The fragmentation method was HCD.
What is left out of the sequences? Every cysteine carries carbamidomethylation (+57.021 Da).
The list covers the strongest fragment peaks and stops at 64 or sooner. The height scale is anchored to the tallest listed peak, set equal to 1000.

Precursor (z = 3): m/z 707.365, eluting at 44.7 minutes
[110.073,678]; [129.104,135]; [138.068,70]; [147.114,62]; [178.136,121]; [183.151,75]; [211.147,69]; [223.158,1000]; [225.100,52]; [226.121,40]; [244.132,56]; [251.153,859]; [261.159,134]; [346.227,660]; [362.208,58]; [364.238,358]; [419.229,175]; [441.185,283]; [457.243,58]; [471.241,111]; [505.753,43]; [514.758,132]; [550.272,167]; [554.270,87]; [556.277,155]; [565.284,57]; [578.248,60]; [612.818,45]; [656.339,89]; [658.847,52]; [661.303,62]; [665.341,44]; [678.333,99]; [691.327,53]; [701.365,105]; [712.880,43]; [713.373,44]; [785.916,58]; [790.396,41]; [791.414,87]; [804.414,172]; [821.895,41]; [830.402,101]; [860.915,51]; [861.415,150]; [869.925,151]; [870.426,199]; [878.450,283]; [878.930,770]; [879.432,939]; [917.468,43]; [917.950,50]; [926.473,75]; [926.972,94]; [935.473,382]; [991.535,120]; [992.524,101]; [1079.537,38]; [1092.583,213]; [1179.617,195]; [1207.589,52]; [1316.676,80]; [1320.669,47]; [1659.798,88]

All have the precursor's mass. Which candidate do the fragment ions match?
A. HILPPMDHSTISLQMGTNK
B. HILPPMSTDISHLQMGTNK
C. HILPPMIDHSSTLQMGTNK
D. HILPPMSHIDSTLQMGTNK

A: HILPPMDHSTISLQMGTNK. Matches (b and y ions) = 25 for A, 15 for B, 15 for C and 17 for D.

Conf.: 99%
Marked peaks: [(147.114, "y(1)"), (261.159, "y(2)"), (362.208, "y(3)"), (419.229, "y(4)"), (550.272, "y(5)"), (678.333, "y(6)"), (791.414, "y(7)"), (878.450, "y(8)"), (991.535, "y(9)"), (1092.583, "y(10)"), (1179.617, "y(11)"), (1316.676, "y(12)"), (658.847, "y(12) 2+"), (1659.798, "y(15)"), (830.402, "y(15) 2+"), (878.930, "y(16) 2+"), (935.473, "y(17) 2+"), (251.153, "b(2)"), (364.238, "b(3)"), (804.414, "b(7)"), (471.241, "b(8) 2+"), (514.758, "b(9) 2+"), (565.284, "b(10) 2+"), (665.341, "b(12) 2+"), (785.916, "b(14) 2+"), (129.104, "y(1)-H2O"), (244.132, "y(2)-NH3"), (661.303, "y(6)-NH3"), (861.415, "y(8)-NH3"), (821.895, "y(15)-NH3 2+"), (869.925, "y(16)-H2O 2+"), (926.473, "y(17)-H2O 2+"), (346.227, "b(3)-H2O"), (505.753, "b(9)-H2O 2+"), (556.277, "b(10)-H2O 2+"), (612.818, "b(11)-H2O 2+"), (656.339, "b(12)-H2O 2+"), (712.880, "b(13)-H2O 2+"), (223.158, "a(2)"), (701.365, "prec-H2O 3+"), (183.151, "internal LP-CO"), (211.147, "internal LP"), (225.100, "internal HS"), (441.185, "internal PPMD"), (578.248, "internal PPMDH"), (110.073, "imm H"), (870.426, "y(16)-H2O 2+ isotope"), (879.432, "y(16) 2+ isotope"), (926.972, "y(17)-H2O 2+ isotope")]